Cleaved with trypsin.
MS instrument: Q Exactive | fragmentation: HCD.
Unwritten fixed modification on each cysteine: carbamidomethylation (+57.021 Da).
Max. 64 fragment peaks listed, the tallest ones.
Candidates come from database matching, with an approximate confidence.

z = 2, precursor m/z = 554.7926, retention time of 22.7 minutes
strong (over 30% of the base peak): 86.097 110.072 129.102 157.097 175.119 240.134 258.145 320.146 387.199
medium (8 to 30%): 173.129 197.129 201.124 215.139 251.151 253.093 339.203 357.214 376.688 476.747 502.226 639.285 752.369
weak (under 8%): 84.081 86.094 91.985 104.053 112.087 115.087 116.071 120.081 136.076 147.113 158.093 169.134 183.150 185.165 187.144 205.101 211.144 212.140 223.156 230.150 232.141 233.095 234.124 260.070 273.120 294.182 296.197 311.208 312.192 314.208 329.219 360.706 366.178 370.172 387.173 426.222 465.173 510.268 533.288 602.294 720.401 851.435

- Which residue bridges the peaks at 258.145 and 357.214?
  Between the peaks lies a gap of 99.069, matching valine (V), for which the residue mass is 99.068.

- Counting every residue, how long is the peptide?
  9 residues in total.

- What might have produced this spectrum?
  [Carbamyl]-LTVLHDPDR (prob. 90%)

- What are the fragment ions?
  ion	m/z
y1	175.12
y3	387.20
y4	502.23
y5	639.29
y5(2+)	320.15
y6	752.37
y6(2+)	376.69
y7	851.44
y7(2+)	426.22
y8(2+)	476.75
b1	157.10
b2	258.15
b3	357.21
y1-NH3	158.09
y2-NH3	273.12
y3-NH3	370.17
b2-H2O	240.13
b3-H2O	339.20
a1	129.10
a2	230.15
a3	329.22
int. TV-CO	173.13
int. TV	201.12
int. LH-CO	223.16
int. LH	251.15
int. HD	253.09
int. TVL-H2O	296.20
int. TVL	314.21
int. LHD	366.18
int. HDPD	465.17
immonium L/I	86.10
immonium H	110.07
immonium R-NH3	112.09

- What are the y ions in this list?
  y1, y3, y4, y5, y6, y7 and y8.

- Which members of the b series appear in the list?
  b1, b2 and b3.

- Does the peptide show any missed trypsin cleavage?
  None.

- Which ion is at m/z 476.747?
  The identity of the m/z 476.747 peak is y8(2+): the last 8 residues (TVLHDPDR), charge 2+.